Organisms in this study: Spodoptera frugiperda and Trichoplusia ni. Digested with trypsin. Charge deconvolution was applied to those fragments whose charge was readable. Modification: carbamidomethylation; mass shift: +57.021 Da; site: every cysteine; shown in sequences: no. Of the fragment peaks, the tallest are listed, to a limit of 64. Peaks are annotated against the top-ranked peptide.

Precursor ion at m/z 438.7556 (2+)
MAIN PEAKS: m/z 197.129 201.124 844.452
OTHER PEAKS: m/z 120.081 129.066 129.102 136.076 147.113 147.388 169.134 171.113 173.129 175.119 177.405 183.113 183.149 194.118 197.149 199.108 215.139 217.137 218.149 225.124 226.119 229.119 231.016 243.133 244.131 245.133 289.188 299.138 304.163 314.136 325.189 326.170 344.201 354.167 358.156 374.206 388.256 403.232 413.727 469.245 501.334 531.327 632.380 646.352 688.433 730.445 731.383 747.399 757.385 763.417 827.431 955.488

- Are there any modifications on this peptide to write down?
  No modification to report.

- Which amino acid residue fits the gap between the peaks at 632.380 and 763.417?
  Measured gap 131.037 versus residue mass 131.040: a match to methionine (M).

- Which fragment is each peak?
  147.113 (y1); 218.149 (y2); 289.188 (y3); 388.256 (y4); 501.334 (y5); 632.380 (y6); 763.417 (y7); 245.133 (b2); 129.102 (y1-H2O); 201.124 (y2-NH3); 358.156 (b3-H2O); 217.137 (a2); 344.201 (MLV internal)

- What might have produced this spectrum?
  {"LMMLVAAK": "firm, 99%"}

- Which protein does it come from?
  Chromodomain-helicase-DNA-binding protein Mi-2 homolog isoform X1 (LOC118266664, A0A2H1WZF7, Spodoptera frugiperda), residues 181 to 188 (other genes whose proteins hold it: 1).

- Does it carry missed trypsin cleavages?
  Missed cleavages: none.

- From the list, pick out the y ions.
  y1, y2, y3, y4, y5, y6 and y7.

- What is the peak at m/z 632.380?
  Ion y6 is the peak at m/z 632.380: the last 6 residues (MLVAAK), charge 1+.